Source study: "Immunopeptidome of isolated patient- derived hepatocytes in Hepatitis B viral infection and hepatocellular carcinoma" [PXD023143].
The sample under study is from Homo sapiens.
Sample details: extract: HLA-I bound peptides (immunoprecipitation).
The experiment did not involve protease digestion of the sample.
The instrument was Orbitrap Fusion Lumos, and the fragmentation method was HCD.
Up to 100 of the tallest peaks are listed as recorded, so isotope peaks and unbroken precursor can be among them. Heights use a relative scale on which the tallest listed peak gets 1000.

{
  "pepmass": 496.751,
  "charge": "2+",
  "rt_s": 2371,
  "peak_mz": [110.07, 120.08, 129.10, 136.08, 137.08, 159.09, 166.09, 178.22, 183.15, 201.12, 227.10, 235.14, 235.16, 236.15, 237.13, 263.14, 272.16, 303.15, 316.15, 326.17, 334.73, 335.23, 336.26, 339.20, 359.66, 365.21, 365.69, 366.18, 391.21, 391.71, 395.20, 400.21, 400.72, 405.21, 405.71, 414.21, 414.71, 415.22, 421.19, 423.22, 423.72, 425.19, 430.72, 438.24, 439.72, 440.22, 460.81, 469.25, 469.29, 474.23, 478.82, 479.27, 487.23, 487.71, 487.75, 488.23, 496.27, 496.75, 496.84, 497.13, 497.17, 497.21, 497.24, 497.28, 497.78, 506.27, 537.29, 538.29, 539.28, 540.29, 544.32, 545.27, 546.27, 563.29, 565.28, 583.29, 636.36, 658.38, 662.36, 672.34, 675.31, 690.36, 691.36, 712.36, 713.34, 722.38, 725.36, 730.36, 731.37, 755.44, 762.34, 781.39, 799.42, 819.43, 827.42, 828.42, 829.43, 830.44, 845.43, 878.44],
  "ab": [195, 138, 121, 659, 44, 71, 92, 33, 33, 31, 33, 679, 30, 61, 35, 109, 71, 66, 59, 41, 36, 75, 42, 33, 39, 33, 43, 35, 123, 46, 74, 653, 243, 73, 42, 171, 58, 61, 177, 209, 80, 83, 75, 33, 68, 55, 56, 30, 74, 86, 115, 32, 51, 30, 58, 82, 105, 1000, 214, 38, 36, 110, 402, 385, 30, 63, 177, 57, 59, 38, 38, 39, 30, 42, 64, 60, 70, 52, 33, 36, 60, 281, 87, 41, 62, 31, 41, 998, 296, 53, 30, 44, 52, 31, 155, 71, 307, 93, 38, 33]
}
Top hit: YVSRPSHF (confidence 0.99)
Mods: none | Theoretical neutral mass: 991.4876 Da | Protein: Signal transducer and activator of transcription 2 (STAT2, P52630) | Measured neutral mass: 991.487 Da
Explained peaks: parent++ = 496.75, y6+ = 730.36, a2+ = 235.14, imm(Y) = 136.08, y7+ = 829.43, y6+ isotope = 731.37, b6+ = 690.36, imm(H) = 110.07, b7++ = 414.21, b7+ = 827.42, imm(F) = 120.08, b2+ = 263.14, y7+ isotope = 830.44, y1+ = 166.09, b6+ isotope = 691.36, parent-NH3++ = 488.23, b7-H2O++ = 405.21, b7+ isotope = 828.42, y2+ = 303.15, b4+ = 506.27, y6-NH3+ = 713.34, a2+ isotope = 236.15, b7++ isotope = 414.71, parent-H2O++ = 487.75, a7+ = 799.42, y4+ = 487.23, imm(Y) isotope = 137.08, y6++ = 365.69, b7-H2O++ isotope = 405.71, y6-H2O+ = 712.36, b6-H2O+ = 672.34, a6+ = 662.36